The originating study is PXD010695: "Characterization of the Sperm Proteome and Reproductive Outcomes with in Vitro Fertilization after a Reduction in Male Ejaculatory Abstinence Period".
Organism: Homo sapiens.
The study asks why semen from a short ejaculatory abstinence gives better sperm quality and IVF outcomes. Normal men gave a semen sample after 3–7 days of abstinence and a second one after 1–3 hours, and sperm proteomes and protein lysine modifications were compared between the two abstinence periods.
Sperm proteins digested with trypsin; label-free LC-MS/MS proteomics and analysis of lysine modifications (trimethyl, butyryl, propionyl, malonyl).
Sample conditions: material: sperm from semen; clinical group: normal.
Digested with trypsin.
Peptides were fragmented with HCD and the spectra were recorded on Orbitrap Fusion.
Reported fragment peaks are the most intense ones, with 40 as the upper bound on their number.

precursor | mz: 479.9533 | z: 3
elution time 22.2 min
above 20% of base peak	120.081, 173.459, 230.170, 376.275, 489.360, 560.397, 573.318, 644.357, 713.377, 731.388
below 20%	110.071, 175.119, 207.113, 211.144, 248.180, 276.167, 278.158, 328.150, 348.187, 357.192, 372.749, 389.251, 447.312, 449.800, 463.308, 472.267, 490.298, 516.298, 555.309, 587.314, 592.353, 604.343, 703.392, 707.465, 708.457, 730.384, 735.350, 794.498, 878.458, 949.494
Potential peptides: {"[TMT6plex]-GGQTASFALK[TMT6plex]": "99%"}
PTMs: a TMT 6/10/11-plex tag on the N-terminus and a TMT 6/10/11-plex tag on K10; Elemental formula: C59[13C]8H110N14[15N]2O18; Calculated monoisotopic mass: 1436.8393 Da; Explained intensity: 67%; Backbone bonds with an ion: 7 of 9; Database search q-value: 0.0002; Organism: Homo sapiens; Residues the ladder does not order: G1-Q3
Peak assignments: 120.08 [immonium F]; 230.17 [intact tag]; 376.28 [y1]; 472.27 [b3]; 489.36 [y2]; 555.31 [b4-H2O]; 560.40 [y3]; 573.32 [b4]; 644.36 [b5]; 703.39 [a6]; 707.47 [y4]; 713.38 [b6-H2O]; 731.39 [b6]; 794.50 [y5]; 878.46 [b7]; 949.49 [b8]